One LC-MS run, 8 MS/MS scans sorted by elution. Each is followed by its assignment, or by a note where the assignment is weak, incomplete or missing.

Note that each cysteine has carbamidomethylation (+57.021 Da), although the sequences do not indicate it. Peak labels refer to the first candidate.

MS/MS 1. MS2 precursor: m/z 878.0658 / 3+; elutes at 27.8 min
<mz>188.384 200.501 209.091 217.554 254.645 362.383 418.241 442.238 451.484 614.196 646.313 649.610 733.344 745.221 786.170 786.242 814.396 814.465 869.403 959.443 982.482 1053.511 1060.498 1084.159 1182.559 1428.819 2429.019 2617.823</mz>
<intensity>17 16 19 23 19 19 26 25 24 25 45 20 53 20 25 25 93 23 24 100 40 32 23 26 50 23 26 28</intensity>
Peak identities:
646.313,y6
733.344,y7
814.396,b8
959.443,y9
982.482,b10
1053.511,b11
1060.498,y10
1182.559,b12
2429.019,y24-H2O
Sequence: KGEAAEVEPAAETSSDTPESPSSNNK
Match probability: 0.90
Measured neutral mass: 2631.176 Da

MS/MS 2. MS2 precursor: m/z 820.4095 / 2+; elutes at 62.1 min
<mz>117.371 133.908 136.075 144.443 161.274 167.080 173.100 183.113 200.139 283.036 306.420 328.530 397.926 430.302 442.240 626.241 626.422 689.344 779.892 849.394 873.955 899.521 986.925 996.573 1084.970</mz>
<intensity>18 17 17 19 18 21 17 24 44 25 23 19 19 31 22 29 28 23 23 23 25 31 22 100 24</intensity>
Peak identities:
200.139,a2
430.302,y4
626.241,b6-H2O
626.422,y6
899.521,y9
996.573,y10
Sequence: QVEDGDPGSEPVAVLK
Match probability: 0.90
Measured neutral mass: 1638.804 Da

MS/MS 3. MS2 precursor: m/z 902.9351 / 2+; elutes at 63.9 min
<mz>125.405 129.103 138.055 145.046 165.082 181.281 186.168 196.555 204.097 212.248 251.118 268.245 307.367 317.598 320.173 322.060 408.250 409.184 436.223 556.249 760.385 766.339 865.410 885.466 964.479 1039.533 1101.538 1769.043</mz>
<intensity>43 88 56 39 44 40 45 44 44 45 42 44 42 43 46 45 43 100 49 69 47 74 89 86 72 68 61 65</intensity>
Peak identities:
129.103,y1-H2O
436.223,y4
766.339,y7
865.410,y8
964.479,y9
1039.533,b11
1101.538,y10
Sequence: GGVASGFQHVVTNDMSAK
Match probability: 0.90
Measured neutral mass: 1803.856 Da

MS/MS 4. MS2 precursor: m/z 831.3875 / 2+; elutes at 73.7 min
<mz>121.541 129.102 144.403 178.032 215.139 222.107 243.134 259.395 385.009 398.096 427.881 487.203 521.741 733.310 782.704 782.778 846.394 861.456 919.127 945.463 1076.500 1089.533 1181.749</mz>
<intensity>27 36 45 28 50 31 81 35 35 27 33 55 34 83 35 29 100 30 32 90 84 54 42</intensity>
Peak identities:
129.102,y1-H2O
215.139,a2
243.134,b2
487.203,b4
733.310,y6
846.394,y7
945.463,y8
1076.500,y9
Sequence: IEEDVMVLDDQNNK
Match probability: 0.90
Measured neutral mass: 1660.760 Da

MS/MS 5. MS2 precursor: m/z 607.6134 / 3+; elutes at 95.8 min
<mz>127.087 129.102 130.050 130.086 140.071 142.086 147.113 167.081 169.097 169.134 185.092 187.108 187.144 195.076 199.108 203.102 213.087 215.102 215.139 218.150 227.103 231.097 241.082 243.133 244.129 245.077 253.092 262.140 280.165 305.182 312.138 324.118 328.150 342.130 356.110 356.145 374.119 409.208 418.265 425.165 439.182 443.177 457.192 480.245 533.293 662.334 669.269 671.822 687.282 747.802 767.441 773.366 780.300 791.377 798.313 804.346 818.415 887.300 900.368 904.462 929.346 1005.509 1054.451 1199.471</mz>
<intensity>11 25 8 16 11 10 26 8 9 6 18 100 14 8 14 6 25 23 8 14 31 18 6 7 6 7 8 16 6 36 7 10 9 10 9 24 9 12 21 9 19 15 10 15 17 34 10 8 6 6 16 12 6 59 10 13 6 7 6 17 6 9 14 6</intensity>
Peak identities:
129.102,y1-H2O
130.086,y1-NH3
147.113,y1
203.102,a2
213.087,b2-H2O
218.150,y2
231.097,b2
305.182,y3
328.150,int. ETP
342.130,b3-H2O
356.110,int. EED-H2O
356.145,int. PEE
374.119,int. EED
418.265,y4
443.177,b4-H2O
457.192,int. ETPE
533.293,y5
662.334,y6
669.269,b6-H2O
671.822,y12-H2O²⁺
687.282,b6
773.366,y7-H2O
791.377,y7
798.313,b7-H2O
904.462,y8
1005.509,y9
Sequence: ETETPEETLEEDISAK
Match probability: 0.99
Measured neutral mass: 1819.818 Da

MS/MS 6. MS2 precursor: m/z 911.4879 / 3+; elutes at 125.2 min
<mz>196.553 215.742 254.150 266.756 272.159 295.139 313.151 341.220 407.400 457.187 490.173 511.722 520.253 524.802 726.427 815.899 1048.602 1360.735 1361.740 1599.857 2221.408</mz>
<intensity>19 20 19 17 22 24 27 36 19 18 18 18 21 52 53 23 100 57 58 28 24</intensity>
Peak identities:
254.150,b3-H2O
272.159,b3
295.139,int. PSQ-H2O
313.151,int. PSQ
524.802,y9²⁺
726.427,y6
1048.602,y9
1360.735,y12
1361.740,y12 M+1
1599.857,y15
Sequence: VATIPSASSAFTPAAPSQPPQPPFPLR
Match probability: 0.60
Measured neutral mass: 2731.442 Da

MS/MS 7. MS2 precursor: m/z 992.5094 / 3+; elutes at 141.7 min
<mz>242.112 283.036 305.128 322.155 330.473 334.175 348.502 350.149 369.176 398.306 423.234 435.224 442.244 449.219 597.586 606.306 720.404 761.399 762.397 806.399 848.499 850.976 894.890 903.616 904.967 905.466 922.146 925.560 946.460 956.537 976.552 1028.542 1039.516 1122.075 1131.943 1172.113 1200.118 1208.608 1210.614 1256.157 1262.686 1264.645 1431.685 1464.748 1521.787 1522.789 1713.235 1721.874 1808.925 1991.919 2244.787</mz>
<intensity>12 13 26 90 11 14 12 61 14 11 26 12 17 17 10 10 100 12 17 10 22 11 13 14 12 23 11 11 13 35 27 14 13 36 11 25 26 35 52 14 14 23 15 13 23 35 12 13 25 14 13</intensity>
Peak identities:
322.155,a2
334.175,int. SFV
350.149,b2
423.234,y3
435.224,int. VTSF
449.219,b3
720.404,y6
761.399,y13²⁺
848.499,y7
904.967,y16²⁺
905.466,y16²⁺ M+1
976.552,y8
1122.075,y20²⁺
1200.118,y22²⁺
1464.748,y12
1521.787,y13
1522.789,y13 M+1
1721.874,y15
1808.925,y16
Sequence: WYVQGVTSFVSSLGCNTLQKPTVFTR
Match probability: 0.90
Measured neutral mass: 2974.506 Da

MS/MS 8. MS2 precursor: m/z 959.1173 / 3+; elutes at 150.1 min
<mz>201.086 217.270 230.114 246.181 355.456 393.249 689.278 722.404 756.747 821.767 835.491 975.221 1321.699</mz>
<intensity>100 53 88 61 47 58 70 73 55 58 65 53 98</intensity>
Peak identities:
201.086,b2
230.114,int. TQ
246.181,y2
393.249,y3
689.278,b6
722.404,y6
835.491,y7
1321.699,y11
Sequence: AEMEEVITQMDNYTQQELTDLFVK
Match probability: 0.90
Measured neutral mass: 2874.330 Da

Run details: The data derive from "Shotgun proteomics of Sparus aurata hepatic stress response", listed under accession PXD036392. The sample was sourced from Sparus aurata. The sample: material: liver; trial: overcrowding; time: 54 days. Digestion of the proteins employed trypsin. The data come from Q Exactive.